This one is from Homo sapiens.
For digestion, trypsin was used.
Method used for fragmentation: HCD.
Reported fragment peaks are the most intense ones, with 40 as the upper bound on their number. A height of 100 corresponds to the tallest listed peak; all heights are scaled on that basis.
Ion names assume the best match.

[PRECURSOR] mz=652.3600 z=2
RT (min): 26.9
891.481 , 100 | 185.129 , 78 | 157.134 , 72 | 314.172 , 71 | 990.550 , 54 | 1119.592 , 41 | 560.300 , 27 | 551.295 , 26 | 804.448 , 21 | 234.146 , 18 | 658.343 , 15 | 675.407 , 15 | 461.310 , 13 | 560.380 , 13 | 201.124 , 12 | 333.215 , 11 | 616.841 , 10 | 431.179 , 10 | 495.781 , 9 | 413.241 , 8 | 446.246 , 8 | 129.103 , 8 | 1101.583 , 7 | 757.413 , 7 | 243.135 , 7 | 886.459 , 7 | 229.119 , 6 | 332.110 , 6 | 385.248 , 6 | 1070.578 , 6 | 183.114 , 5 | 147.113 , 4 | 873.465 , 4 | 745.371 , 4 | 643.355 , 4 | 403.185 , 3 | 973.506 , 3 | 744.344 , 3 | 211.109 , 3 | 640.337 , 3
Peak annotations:
- 129.10: y1-H2O
- 147.11: y1
- 157.13: a2
- 185.13: b2
- 201.12: int(EV-CO)
- 211.11: int(EV-H2O)
- 229.12: int(EV)
- 234.15: y2
- 243.14: int(LE)
- 314.17: b3
- 332.11: int(SED)
- 333.22: y3
- 385.25: a4
- 413.24: b4
- 431.18: int(VSED)
- 446.25: y8 2+
- 461.31: y4
- 495.78: y9 2+
- 551.30: y10-H2O 2+
- 560.30: y10 2+
- 560.38: y5
- 616.84: y11 2+
- 643.36: precursor-H2O 2+
- 675.41: y6
- 744.34: b7
- 804.45: y7
- 873.47: y8-H2O
- 891.48: y8
- 990.55: y9
- 1070.58: b10
- 1101.58: y10-H2O
- 1119.59: y10
Top hit: ALEVSEDVKVSK
Est. probability: 0.99
Molecular formula: C56H98N14O21 | Error: +1.8 ppm | Intensity explained: 93% | Cleavages seen: 11 of 11 | From protein: Melanoma-associated antigen D2 (MAGED2, Q9UNF1) | Location: 48-59 | Protein's organism: Homo sapiens | Stretches of unproven order: none